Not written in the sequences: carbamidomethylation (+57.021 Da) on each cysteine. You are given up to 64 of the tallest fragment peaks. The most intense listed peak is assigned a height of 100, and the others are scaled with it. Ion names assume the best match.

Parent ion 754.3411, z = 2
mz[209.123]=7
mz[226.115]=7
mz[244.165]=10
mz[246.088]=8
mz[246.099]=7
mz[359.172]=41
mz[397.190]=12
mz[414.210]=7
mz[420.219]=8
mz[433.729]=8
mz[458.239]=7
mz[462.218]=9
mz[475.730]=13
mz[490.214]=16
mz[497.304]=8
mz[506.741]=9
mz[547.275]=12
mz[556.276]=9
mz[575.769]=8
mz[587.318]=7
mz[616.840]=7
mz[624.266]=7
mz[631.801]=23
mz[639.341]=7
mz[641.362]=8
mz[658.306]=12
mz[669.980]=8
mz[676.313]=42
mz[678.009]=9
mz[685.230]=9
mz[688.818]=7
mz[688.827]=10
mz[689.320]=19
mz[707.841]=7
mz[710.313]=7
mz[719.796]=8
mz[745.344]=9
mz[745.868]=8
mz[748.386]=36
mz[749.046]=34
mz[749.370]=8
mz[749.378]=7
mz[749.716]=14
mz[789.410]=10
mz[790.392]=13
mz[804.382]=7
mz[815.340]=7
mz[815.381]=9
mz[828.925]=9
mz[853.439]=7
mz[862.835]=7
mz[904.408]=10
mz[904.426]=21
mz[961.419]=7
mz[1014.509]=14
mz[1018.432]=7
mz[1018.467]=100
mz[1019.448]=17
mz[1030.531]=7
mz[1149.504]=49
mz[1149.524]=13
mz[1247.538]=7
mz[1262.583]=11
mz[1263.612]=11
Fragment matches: 244.165 y2, 246.088 b2, 359.172 b3, 462.218 a4, 490.214 b4, 547.275 y5, 631.801 y11++, 658.306 y6-H2O, 676.313 y6, 688.818 y12++, 745.344 parent-H2O++, 789.410 y7, 815.340 b7-NH3, 904.426 y8, 961.419 b8, 1018.467 y9, 1149.504 b10, 1262.583 y11
Candidates:
1) MNLMNDIETSDPK: confident
Mods: none; Elemental formula: C61H102N16O24S2; Calculated mass: 1506.6694 Da; Precursor mass error: -1.2 ppm; Bond coverage: 10 of 12; Protein match: Serine hydroxymethyltransferase (glyA, A0ABY6HW69); Protein positions: 1-13; Neutral mass: 1506.668 Da

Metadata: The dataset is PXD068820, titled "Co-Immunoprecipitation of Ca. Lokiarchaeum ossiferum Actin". Sample: Candidatus Lokiarchaeum ossiferum. Experimental condition: material: formaldehyde-crosslinked cell lysate; treatment: IgG beads (control); extract: immunoprecipitation, on-bead digest. Proteolytic enzyme: trypsin. The instrument was timsTOF HT.